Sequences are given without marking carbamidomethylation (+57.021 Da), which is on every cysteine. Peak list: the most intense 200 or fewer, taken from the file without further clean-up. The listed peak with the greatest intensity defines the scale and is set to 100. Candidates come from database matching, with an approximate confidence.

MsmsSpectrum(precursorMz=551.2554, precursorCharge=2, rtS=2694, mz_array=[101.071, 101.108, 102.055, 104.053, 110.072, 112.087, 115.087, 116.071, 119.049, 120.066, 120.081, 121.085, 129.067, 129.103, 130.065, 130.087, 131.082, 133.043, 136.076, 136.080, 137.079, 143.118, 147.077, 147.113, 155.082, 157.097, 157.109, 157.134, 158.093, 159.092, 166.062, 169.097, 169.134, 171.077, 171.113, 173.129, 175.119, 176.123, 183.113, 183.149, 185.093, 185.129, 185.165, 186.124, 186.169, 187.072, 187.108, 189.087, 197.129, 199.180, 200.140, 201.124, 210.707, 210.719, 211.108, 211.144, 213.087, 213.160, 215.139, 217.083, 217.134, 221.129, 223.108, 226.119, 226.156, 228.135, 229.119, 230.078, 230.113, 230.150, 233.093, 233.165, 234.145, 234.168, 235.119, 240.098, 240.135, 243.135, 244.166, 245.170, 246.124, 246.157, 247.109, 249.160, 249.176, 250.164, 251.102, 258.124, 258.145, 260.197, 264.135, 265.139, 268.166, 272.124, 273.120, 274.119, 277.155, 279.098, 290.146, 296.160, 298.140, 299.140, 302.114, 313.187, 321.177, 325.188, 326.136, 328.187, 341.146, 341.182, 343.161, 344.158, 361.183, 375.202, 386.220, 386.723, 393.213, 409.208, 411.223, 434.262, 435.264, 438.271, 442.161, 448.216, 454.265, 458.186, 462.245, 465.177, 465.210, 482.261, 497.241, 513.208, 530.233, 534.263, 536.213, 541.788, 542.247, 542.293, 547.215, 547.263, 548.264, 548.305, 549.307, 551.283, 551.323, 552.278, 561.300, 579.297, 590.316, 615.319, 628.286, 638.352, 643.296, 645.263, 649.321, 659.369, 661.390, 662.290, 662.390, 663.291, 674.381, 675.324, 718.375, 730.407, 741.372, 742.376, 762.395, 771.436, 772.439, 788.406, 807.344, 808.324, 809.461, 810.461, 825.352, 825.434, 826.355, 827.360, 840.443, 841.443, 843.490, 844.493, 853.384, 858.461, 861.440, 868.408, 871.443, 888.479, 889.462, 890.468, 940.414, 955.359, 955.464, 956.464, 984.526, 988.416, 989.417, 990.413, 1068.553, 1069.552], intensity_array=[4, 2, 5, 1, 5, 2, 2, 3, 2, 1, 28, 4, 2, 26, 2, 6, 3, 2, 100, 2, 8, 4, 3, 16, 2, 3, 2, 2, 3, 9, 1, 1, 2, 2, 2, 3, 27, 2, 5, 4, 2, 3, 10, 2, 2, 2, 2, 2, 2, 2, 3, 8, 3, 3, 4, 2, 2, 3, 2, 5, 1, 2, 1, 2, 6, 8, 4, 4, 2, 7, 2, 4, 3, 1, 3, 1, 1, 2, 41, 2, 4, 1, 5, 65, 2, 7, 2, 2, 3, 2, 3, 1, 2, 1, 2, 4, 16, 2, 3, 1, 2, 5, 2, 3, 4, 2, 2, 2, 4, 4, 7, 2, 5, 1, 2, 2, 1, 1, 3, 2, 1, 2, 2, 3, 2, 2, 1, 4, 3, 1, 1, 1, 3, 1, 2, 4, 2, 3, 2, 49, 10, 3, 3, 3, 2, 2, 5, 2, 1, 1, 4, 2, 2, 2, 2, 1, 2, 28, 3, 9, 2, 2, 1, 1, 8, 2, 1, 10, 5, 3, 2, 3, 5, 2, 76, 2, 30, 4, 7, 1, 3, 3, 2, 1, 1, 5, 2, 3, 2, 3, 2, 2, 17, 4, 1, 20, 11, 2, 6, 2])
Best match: LYYDWADR
Probability correct: 99%
PTMs: none
Elemental formula: C52H68N12O15
Calculated mass: 1100.4927 Da
Precursor mass error: +3.2 ppm
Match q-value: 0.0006
Protein match: Endothelin-converting enzyme 1-like (LOC116300271, A0A6P8IE76)
Precursor neutral mass: 1100.496 Da
Fragment ions: 175.119: y1, 290.146: y2, 361.183: y3, 547.263: y4, 662.290: y5, 825.352: y6, 988.416: y7, 277.155: b2, 157.109: y1-H2O, 158.093: y1-NH3, 273.120: y2-NH3, 344.158: y3-NH3, 530.233: y4-NH3, 645.263: y5-NH3, 807.344: y6-H2O, 808.324: y6-NH3, 249.160: a2, 542.247: prec-H2O++, 187.072: AD internal, 251.102: YD-CO internal, 258.124: WA internal, 274.119: DW-CO internal, 279.098: YD internal, 302.114: DW internal, 442.161: YYD internal, 465.177: YDW internal, 536.213: YDWA internal, 112.087: imm(R-NH3), 136.076: imm(Y), 159.092: imm(W), 137.079: imm(Y) 13C, 176.123: y1 13C, 250.164: a2 13C, 548.264: y4 13C, 663.291: y5 13C, 826.355: y6 13C, 827.360: y6 13C2, 989.417: y7 13C, 990.413: y7 13C2

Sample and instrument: In terms of species, the sample is from Actinia fragacea. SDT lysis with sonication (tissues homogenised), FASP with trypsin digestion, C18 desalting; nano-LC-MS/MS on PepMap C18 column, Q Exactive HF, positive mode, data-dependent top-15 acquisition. Sample conditions: extract: SDT buffer protein extract, trypsin digest. Peptides were produced with trypsin as the protease. Spectra were acquired by HCD fragmentation; the instrument was Q Exactive HF.